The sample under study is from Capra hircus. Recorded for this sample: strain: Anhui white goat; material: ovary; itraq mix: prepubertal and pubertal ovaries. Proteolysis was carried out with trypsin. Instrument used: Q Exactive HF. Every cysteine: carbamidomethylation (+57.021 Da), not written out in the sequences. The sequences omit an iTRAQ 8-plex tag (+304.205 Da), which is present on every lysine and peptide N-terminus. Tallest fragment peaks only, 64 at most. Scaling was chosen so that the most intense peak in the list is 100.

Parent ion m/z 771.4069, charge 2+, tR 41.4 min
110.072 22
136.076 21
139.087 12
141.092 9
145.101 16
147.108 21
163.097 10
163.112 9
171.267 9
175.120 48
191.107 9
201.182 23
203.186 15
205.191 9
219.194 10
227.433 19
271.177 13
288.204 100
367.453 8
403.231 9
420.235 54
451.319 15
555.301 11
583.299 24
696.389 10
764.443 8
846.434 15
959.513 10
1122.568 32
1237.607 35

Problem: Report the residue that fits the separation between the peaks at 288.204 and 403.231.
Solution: A residue mass of 115.027, that of aspartate (D), matches the observed gap of 115.027.

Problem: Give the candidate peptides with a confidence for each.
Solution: DYISLNEDLR
Est. probability: 0.99

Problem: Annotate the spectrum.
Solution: [(136.076, "Imm-Y"), (175.120, "y1"), (271.177, "y2-NH3"), (288.204, "y2"), (403.231, "y3"), (583.299, "b2"), (696.389, "b3"), (846.434, "y7"), (959.513, "y8")]

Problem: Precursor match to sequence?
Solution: From the calculated m/z, 771.4093, an error of -3.1 ppm follows.

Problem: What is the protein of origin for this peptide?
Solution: Immunoglobulin C1-set domain-containing protein (A0A452F814), residues 149 to 158; the same sequence is also encoded elsewhere (other genes: 3).